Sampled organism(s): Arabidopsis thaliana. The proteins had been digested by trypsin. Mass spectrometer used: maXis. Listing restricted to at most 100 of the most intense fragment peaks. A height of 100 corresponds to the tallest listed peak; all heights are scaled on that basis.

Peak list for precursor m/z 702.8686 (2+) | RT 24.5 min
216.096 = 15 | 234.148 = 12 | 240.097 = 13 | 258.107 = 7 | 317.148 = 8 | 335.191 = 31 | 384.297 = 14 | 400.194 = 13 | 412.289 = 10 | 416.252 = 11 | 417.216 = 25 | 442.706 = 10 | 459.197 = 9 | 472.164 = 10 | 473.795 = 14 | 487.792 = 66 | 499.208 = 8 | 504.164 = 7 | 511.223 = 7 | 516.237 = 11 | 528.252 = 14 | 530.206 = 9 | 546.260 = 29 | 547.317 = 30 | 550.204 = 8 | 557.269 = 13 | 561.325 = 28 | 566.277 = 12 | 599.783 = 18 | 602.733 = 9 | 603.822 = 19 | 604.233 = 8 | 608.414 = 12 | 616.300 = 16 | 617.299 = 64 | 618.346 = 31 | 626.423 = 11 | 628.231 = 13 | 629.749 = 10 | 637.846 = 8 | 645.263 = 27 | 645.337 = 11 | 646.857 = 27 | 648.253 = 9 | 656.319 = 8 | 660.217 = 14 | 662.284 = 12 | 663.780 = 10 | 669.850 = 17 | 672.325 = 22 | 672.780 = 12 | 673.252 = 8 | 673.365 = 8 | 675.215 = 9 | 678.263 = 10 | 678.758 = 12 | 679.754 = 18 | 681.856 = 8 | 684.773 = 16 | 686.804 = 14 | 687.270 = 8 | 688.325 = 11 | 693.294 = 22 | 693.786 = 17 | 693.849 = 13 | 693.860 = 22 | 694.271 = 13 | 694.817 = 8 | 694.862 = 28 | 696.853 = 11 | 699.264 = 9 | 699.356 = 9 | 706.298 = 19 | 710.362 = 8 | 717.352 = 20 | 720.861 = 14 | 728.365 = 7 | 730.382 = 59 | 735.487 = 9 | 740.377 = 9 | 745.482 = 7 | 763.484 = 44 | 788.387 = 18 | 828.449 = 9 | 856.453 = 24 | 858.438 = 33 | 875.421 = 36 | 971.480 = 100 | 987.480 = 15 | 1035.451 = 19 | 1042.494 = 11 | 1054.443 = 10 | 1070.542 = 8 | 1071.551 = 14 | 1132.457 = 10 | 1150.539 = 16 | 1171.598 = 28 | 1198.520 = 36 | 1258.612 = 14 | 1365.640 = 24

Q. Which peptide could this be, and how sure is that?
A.
1) REAEAISVDVTSK - 99%

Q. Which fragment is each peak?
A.
971.480,b9
335.191,y3
1171.598,b11
856.453,b8
693.860,p-H2O++
616.300,y12-NH3++
1258.612,b12
557.269,b5
234.148,y2
416.252,y4-H2O
1070.542,b10

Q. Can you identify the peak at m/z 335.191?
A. m/z 335.191 corresponds to y3, i.e. the last 3 residues (TSK), charge 1+.

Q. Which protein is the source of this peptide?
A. Protein TIC110, chloroplastic (TIC110, Q8LPR9), residues 460 to 472; number of other genes with the same peptide: 3.

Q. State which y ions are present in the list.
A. y2 and y3.

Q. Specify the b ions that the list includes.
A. b5, b8, b9, b10, b11 and b12.